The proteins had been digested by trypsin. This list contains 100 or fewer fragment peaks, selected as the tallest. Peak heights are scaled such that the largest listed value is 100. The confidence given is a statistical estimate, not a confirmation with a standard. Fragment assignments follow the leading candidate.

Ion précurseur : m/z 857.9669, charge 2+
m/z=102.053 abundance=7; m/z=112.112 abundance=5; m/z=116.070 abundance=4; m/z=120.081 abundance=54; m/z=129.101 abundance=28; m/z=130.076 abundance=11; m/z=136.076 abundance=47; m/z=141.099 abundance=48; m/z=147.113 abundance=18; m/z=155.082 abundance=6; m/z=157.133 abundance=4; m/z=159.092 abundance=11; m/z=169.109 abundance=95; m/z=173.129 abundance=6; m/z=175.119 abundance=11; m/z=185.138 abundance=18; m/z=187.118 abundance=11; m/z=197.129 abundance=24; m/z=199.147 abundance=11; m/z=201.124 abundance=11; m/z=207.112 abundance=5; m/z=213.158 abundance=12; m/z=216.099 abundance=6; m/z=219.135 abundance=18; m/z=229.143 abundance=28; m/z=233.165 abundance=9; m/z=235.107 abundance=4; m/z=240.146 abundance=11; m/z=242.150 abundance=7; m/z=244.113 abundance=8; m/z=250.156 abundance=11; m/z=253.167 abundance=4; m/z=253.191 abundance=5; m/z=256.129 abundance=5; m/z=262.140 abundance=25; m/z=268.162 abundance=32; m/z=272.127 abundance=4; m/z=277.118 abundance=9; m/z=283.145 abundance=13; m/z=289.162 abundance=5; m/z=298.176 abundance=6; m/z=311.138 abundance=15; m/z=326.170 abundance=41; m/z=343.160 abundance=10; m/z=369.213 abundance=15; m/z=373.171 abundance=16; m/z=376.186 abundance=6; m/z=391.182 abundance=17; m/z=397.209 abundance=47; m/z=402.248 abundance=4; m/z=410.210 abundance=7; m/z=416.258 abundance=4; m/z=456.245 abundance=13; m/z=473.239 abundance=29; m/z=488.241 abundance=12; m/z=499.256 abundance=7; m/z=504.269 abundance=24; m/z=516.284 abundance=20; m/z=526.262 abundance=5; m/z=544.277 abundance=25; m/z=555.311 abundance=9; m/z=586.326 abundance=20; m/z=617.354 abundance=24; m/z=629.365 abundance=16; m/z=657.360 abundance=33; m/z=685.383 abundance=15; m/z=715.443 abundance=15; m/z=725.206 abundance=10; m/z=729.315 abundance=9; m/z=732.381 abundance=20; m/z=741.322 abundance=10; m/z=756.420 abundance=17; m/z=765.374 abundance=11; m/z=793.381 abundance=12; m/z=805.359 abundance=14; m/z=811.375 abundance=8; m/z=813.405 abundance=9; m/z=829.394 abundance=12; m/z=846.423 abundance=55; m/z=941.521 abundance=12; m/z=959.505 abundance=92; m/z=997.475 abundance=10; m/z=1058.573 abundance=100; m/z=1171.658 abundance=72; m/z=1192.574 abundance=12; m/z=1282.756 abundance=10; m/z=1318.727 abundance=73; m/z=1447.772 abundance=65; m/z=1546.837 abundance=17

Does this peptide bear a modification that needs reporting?
No modifications to list.

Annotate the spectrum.
120.08 -> imm(F), 129.10 -> y1-H2O, 147.11 -> y1, 197.13 -> internal PV, 213.16 -> internal LV, 250.16 -> b3-H2O, 262.14 -> y2, 268.16 -> b3, 277.12 -> internal EF, 326.17 -> internal PVE, 343.16 -> internal LND, 369.21 -> a4, 373.17 -> y3-H2O, 376.19 -> internal VEF, 391.18 -> y3, 397.21 -> b4, 456.25 -> internal LNDL, 473.24 -> internal PVEF, 504.27 -> y4, 516.28 -> a5, 526.26 -> b5-H2O, 544.28 -> b5, 586.33 -> y10 2+, 617.35 -> y5, 629.37 -> a6, 657.36 -> b6, 732.38 -> y6, 829.39 -> y7-NH3, 846.42 -> y7, 959.51 -> y8, 1058.57 -> y9, 1171.66 -> y10, 1318.73 -> y11, 1447.77 -> y12, 1546.84 -> y13

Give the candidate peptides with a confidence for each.
APVEFLVLNDLLEDK (almost certain)

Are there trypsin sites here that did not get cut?
The peptide contains none.